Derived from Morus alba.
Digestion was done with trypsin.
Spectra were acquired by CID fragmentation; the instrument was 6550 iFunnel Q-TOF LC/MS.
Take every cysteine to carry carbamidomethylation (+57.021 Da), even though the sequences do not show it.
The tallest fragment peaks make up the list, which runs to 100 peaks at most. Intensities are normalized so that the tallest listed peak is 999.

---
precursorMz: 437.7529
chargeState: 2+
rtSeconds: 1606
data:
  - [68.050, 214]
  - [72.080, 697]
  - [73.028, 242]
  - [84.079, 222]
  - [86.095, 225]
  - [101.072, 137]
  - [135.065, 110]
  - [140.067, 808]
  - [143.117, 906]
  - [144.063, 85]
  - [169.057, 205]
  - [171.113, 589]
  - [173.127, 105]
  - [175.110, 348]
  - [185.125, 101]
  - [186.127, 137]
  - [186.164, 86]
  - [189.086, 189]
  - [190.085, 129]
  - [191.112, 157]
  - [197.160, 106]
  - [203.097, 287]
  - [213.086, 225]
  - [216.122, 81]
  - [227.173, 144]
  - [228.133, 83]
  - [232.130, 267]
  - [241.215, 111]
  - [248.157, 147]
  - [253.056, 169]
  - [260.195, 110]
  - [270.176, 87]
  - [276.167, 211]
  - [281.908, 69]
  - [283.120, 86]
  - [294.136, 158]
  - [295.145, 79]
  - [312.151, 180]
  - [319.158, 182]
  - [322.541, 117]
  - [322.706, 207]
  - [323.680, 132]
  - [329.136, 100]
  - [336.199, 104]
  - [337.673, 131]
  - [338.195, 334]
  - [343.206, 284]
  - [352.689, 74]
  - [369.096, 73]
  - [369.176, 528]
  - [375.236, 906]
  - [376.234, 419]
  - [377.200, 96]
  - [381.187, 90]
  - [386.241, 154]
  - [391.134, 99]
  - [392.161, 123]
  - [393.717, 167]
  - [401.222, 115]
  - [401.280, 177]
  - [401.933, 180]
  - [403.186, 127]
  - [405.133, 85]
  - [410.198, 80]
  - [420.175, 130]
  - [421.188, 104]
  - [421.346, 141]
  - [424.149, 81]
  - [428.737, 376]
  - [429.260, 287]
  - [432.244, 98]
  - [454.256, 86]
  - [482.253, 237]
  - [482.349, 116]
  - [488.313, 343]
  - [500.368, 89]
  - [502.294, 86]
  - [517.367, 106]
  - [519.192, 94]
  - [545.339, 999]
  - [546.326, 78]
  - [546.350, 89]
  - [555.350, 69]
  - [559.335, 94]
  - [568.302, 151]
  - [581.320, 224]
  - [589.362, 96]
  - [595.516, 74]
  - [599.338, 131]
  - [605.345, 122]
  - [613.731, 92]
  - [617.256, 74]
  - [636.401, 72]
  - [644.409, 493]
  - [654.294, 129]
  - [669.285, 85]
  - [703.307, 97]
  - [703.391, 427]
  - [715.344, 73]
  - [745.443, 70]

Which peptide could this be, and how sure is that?
* ETVGLVTR (confidence 0.99)

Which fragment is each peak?
72.080: immonium V, 86.095: immonium L/I, 213.086: b2-H2O, 276.167: y2, 312.151: b3-H2O, 322.706: y6++, 369.176: b4-H2O, 375.236: y3, 482.253: b5-H2O, 488.313: y4, 545.339: y5, 581.320: b6-H2O, 599.338: b6, 644.409: y6, 745.443: y7

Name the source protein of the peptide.
Protein XAP5 CIRCADIAN TIMEKEEPER (L484_024953, W9QVE1, Morus notabilis), residues 66 to 73.

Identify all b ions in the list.
b6.